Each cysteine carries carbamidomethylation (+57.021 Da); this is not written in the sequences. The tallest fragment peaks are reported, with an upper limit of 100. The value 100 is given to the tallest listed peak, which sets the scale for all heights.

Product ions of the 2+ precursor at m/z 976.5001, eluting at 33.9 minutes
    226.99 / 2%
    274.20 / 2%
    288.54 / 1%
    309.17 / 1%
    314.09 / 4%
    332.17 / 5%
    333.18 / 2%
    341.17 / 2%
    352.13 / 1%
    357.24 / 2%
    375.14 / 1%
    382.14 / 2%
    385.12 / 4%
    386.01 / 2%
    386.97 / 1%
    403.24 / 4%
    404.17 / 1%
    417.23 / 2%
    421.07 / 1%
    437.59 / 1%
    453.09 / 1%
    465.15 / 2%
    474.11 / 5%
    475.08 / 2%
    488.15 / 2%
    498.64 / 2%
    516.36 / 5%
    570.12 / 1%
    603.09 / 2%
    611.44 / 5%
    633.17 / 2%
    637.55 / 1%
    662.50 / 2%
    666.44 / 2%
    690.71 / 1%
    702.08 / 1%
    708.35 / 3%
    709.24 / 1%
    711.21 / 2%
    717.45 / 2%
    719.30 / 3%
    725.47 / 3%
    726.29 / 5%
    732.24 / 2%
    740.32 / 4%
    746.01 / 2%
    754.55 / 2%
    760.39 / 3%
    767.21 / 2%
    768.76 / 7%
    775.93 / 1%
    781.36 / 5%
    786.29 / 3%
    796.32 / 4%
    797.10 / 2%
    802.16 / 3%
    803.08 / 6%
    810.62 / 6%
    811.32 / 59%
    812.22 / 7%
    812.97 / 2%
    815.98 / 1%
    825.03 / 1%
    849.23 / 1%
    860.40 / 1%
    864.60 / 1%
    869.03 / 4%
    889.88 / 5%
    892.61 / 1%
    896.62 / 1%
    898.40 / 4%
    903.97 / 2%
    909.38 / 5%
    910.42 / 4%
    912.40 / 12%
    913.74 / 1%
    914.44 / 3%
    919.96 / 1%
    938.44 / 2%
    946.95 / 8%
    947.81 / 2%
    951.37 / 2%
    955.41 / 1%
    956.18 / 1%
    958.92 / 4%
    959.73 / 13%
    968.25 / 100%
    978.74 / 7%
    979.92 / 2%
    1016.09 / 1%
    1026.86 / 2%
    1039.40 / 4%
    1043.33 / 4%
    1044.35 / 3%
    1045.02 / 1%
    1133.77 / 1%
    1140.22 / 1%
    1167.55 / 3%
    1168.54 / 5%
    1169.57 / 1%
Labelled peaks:
y4 474.11
y6 +NH 725.47
y7 +A 796.32
y8 +I 909.38
y10 +EE 1167.55
y14^2 811.32
y16^2 +SD 912.40
b3 +ESD 332.17
b4 +A 403.24
b5 +I 516.36
b8 +LRE 914.44
y6-NH3 708.35
b3-H2O 314.09
b4-H2O 385.12
a5 488.15
b4+i 404.17
y4+i 475.08
y6-NH3+i 709.24
Shortlist:
  ESDAILREEIANHGLER (confidence 99%)
Modifications: none | Chemical formula: C81H134N26O30 | Calculated mass: 1950.9759 Da | Precursor error: +5.0 ppm | Share of listed intensity explained: 29% | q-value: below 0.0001 | Species: Bacillus subtilis | Stretches of unproven order: S2-D3, L6-R7, N12-H13, G14-R17

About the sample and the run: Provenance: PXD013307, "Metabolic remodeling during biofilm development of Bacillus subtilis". Sampled organism(s): Bacillus subtilis subsp. subtilis NCIB 3610 = ATCC 6051 = DSM 10. Experimental condition: strain: NCIB 3610; material: pellicle biofilm cells; time: 32 h. Enzyme: trypsin. Fragmentation was done with HCD. Expect fragment mass errors of up to 0.5 m/z.